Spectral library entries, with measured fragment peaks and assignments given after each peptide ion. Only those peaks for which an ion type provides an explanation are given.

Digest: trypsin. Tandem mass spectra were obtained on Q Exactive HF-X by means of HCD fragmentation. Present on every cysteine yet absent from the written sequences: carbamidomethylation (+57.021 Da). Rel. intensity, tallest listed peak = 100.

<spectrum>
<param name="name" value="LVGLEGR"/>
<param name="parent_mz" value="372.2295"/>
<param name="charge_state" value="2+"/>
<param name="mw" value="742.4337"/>
<mz>112.089 158.095 175.121 185.167 213.163 215.116 232.143 270.185 344.161 361.187 474.273 514.267 531.295 630.366</mz>
<I>1.7 4.4 16.0 66.8 11.4 1.6 18.0 2.4 1.6 5.0 4.1 3.4 100.0 19.6</I>
<label>"immonium R-NH3" "y1-NH3" "y1" "a2" "b2" "y2-NH3" "y2" "b3" "y3-NH3" "y3" "y4" "y5-NH3" "y5" "y6"</label>
</spectrum>
Confidence: very strong, 99%